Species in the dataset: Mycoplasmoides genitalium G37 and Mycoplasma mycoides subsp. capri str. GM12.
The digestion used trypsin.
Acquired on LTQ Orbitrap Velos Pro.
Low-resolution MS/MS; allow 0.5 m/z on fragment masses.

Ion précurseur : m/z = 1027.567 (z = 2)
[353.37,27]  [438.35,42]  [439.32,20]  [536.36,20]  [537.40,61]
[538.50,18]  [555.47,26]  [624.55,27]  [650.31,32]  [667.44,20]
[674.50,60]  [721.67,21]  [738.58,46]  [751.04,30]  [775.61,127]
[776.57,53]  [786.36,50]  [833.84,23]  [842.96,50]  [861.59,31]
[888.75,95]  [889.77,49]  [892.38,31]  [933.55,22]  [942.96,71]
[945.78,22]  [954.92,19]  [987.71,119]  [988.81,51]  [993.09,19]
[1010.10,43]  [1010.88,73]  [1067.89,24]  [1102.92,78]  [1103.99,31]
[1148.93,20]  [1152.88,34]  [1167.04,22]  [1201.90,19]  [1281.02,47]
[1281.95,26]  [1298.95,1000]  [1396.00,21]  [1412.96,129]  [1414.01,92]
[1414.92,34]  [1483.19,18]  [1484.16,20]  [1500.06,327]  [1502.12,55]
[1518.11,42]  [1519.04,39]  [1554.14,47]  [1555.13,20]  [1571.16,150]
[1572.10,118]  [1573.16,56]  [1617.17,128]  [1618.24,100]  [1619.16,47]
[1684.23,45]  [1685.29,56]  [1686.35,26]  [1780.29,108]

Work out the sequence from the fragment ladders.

The neutral mass of the precursor (m/z 1027.567, 2+) is 2053.119 Da.

The y series is read from the C-terminus and starts from water plus a proton (19.018):
y(n) 438.35: +419.33 = a gap, left open
y(n) 674.50: +236.15 = a gap that may be H + V (this step gives no order)
y(n) 775.61: +101.11 = T
y(n) 888.75: +113.14 = L/I
y(n) 987.71: +98.96 = V
y(n) 1102.92: +115.21 = D
y(n) 1201.90: +98.98 = V
y(n) 1298.95: +97.05 = P
y(n) 1412.96: +114.01 = N
y(n) 1500.06: +87.10 = S
y(n) 1571.16: +71.10 = A
y(n) 1684.23: +113.07 = L/I
Delta mass, final y ion to intact peptide (MH+): 369.90 = a gap, left open

Series: b; read from: N-terminus; start: a proton (1.007):
b(n) 555.47: +554.46 = a gap, left open
b(n) 1067.89: +512.42 = a gap, left open
b(n) 1167.04: +99.15 = V
b(n) 1518.11: +351.07 = a gap, left open
b(n) 1617.17: +99.06 = V
b(n) 1780.29: +163.12 = Y
MH+ less water exceeds the last b ion by 255.83, corresponding to a gap consistent with K/Q + K/Q

b 1518.11 plus y 674.50 differs from the neutral mass plus two protons by 137.48 = H

Putting the steps together: [369.90 Da]LASNPVDVLTHVY[255.83 Da]. This is not a full sequence. Leu and Ile weigh the same, so both are written L.

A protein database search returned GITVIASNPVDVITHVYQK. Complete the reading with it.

GITV accounts for the 369.90 gap (calc. 370.222).
QK accounts for the 255.83 gap (calc. 256.154).
Calculated mass 2053.121 Da; observed 2053.119 Da.

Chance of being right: 0.99
Explained peaks: {"b4-H2O": 353.37, "y3": 438.35, "b6": 555.47, "b7-H2O": 624.55, "y11++": 650.31, "y5": 674.50, "b8-H2O": 738.58, "y6": 775.61, "y6 iso1": 776.57, "y14++": 786.36, "y7": 888.75, "y7 iso1": 889.77, "y16++": 892.38, "y17++": 942.96, "y8": 987.71, "y8 iso1": 988.81, "b11": 1067.89, "y9": 1102.92, "y9 iso1": 1103.99, "b12-H2O": 1148.93, "b12": 1167.04, "y10": 1201.90, "y11-H2O": 1281.02, "y11": 1298.95, "y12-NH3": 1396.00, "y12": 1412.96, "y12 iso1": 1414.01, "y13": 1500.06, "b15": 1518.11, "b15 iso1": 1519.04, "y14-NH3": 1554.14, "y14-NH3 iso1": 1555.13, "y14": 1571.16, "y14 iso1": 1572.10, "b16": 1617.17, "b16 iso1": 1618.24, "y15": 1684.23, "y15 iso1": 1685.29, "b17": 1780.29}